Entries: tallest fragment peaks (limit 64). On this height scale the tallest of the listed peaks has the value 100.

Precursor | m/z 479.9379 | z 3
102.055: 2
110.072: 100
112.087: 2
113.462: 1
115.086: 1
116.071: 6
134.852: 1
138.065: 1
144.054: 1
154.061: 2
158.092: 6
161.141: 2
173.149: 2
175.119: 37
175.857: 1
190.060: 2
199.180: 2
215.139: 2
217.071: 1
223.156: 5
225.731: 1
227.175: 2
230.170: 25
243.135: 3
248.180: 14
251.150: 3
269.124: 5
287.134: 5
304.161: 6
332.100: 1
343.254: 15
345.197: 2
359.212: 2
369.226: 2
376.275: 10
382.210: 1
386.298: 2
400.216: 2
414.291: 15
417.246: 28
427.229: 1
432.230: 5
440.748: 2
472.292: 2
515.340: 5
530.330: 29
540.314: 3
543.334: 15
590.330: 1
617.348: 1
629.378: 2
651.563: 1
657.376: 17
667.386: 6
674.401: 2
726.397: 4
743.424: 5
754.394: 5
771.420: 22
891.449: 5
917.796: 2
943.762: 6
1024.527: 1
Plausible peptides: {"[TMT6plex]-LAENNHILER": 0.99}
PTMs: a TMT 6/10/11-plex tag on the N-terminus
Theoretical neutral mass: 1436.7939 Da
Share of listed intensity explained: 80%
Bonds covered: 9 of 9
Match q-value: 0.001
Protein match: Serine/threonine-protein kinase TBK1 (TBK1, Q9UHD2)
Residues: 704-713
Species: Homo sapiens
Specificity: one end was not made by the enzyme
Residues whose order the peaks leave open: none
Labelled peaks: 102.055: Imm-E | 110.072: Imm-H | 112.087: Imm-R-NH3 | 158.092: y1-NH3+ | 175.119: y1+ | 199.180: IL-CO internal | 215.139: LE-CO internal | 223.156: HI-CO internal | 227.175: IL internal | 230.170: whole tag | 243.135: LE internal | 251.150: HI internal | 287.134: y2-NH3+ | 304.161: y2+ | 343.254: b1+ | 382.210: y6-H2O++ | 386.298: a2+ | 400.216: y3-NH3+ | 414.291: b2+ | 417.246: y3+ | 515.340: a3+ | 530.330: y4+ | 543.334: b3+ | 629.378: a4+ | 657.376: b4+ | 667.386: y5+ | 743.424: a5+ | 754.394: b5-NH3+ | 771.420: b5+ | 891.449: b6-NH3+ | 1024.527: y8+

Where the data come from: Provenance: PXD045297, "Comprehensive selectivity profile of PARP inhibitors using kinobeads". The analysed material came from Homo sapiens. Experimental condition: material: lysate mix of HEK293, K-562, HepG2 cells and placenta; method: kinobeads pull-down, TMT labelled. Proteins were digested with trypsin.